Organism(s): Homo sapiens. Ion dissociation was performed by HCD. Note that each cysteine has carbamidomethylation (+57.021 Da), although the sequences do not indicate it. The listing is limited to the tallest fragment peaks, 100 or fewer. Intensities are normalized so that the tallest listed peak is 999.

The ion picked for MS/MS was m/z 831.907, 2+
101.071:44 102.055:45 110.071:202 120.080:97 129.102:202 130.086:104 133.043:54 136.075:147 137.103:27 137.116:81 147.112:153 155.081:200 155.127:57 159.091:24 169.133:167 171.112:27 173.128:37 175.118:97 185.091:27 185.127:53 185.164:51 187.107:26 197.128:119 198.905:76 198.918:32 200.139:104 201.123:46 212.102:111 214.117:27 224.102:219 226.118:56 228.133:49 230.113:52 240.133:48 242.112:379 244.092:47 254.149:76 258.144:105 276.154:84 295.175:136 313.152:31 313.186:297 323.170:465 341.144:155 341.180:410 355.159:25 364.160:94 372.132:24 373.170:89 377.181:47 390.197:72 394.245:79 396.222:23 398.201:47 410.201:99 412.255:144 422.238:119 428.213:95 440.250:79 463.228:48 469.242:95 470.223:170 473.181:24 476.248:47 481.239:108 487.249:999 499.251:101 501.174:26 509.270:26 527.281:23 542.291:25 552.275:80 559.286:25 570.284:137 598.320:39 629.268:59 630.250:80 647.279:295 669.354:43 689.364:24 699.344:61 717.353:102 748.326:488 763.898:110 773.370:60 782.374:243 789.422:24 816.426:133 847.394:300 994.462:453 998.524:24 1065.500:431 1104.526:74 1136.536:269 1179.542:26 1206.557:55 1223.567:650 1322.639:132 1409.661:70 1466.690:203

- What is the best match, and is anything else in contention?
  #1 VPGSVSAAFVTCPNEK (0.99)

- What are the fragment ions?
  {"immonium E": 102.055, "immonium F": 120.080, "y_1-H2O": 129.102, "y_1-NH3": 130.086, "immonium C(cam)": 133.043, "y_1": 147.112, "internal PG": 155.081, "a_2": 169.133, "internal VT-CO": 173.128, "internal SV": 187.107, "b_2": 197.128, "internal VT": 201.123, "internal PN": 212.102, "internal PGS-H2O": 224.102, "internal SAA": 230.113, "internal PGS": 242.112, "internal NE": 244.092, "b_3": 254.149, "y_2-H2O": 258.144, "y_2": 276.154, "a_4": 313.186, "b_4-H2O": 323.170, "internal PNE": 341.144, "b_4": 341.180, "internal CPN": 372.132, "y_3-NH3": 373.170, "internal SAAF": 377.181, "y_3": 390.197, "a_5": 412.255, "b_5-H2O": 422.238, "internal PGSVS": 428.213, "b_5": 440.250, "y_4-H2O": 469.242, "y_4-NH3": 470.223, "internal TCPN": 473.181, "y_4": 487.249, "internal PGSVSA": 499.251, "internal CPNE": 501.174, "b_6-H2O": 509.270, "b_6": 527.281, "b_7": 598.320, "y_5-H2O": 629.268, "y_5-NH3": 630.250, "y_5": 647.279, "b_8": 669.354, "y_6": 748.326, "y_15-H2O^2+": 773.370, "y_15^2+": 782.374, "b_9": 816.426, "y_7": 847.394, "y_8": 994.462, "b_11-H2O": 998.524, "y_9": 1065.500, "y_10": 1136.536, "y_11": 1223.567, "y_12": 1322.639, "y_13": 1409.661, "y_14": 1466.690}